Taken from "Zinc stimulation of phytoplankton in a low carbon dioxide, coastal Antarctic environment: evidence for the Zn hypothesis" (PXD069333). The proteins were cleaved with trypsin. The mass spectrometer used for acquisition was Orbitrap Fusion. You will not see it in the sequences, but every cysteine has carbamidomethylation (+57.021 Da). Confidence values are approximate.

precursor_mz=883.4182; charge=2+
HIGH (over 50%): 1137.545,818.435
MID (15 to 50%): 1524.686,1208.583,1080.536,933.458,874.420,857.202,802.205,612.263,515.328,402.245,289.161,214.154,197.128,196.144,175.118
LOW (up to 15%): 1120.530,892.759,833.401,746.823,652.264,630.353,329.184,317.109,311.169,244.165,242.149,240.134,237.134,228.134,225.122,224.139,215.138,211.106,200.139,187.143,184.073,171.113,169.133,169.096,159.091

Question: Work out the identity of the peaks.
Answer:
  175.118 y1
  289.161 y2
  402.245 y3
  515.328 y4
  630.353 y5
  818.435 y7
  933.458 y8
  1080.536 y9
  1137.545 y10
  1208.583 y11
  1524.686 y14
  242.149 b2
  329.184 b3
  1120.530 y10-NH3
  224.139 b2-H2O
  225.122 b2-NH3
  311.169 b3-H2O
  612.263 b6-NH3
  214.154 a2
  874.420 precursor-H2O²⁺
  200.139 int LN-CO
  228.134 int LN
  317.109 int SDN

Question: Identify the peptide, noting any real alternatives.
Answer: QLSDNAGFDSTDILNR 99%